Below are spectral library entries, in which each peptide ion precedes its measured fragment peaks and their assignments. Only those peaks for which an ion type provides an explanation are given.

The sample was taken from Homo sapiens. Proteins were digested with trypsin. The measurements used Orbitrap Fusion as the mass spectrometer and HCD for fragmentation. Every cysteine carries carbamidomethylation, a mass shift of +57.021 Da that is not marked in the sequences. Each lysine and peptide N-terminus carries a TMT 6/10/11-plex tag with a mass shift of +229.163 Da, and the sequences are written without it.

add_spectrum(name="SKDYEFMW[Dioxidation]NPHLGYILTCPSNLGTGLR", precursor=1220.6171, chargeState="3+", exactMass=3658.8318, productMz=[110.07,175.12,207.12,230.17,235.12,395.25,503.29,541.30,614.83,680.36,681.37,789.39,789.49,837.41,846.41,894.94,914.51,936.49,954.46,954.95,963.47,985.02,1020.01,1048.52,1074.54,1081.59,1130.05,1175.59,1186.60,1214.61,1214.95,1228.66,1243.13,1284.66,1288.67,1359.70,1401.75,1564.82,1577.78,1621.84,1663.82,1691.81,1734.92,1871.98,1969.02], abundance=[57,59,95,124,124,72,64,57,72,64,50,274,209,56,1000,118,299,40,39,198,555,108,210,186,210,115,211,319,126,38,126,107,69,55,434,89,233,155,98,739,54,281,301,56,54], label=["H immonium","y1","internal PH-28","cleaved tag","internal PH","b3(2+)","y5","b5(2+)","b6(2+)","b7(2+)","internal PHLGYI","b8(2+)","b3","b9-18(2+)","b9(2+)","b10(2+)","y9","y17(2+)","b11-18(2+)","b11-17(2+)","b11(2+)","y18(2+)","b12(2+)","b13(2+)","y10","b5","b14(2+)","y11","b15(2+)","parent-18(3+)","parent-17(3+)","b6","b16(2+)","b17-18(2+)","y12","b7","y13","y14","b8","y15","y26-17(2+)","b9","y16","y17","y18"])
Probability: 90%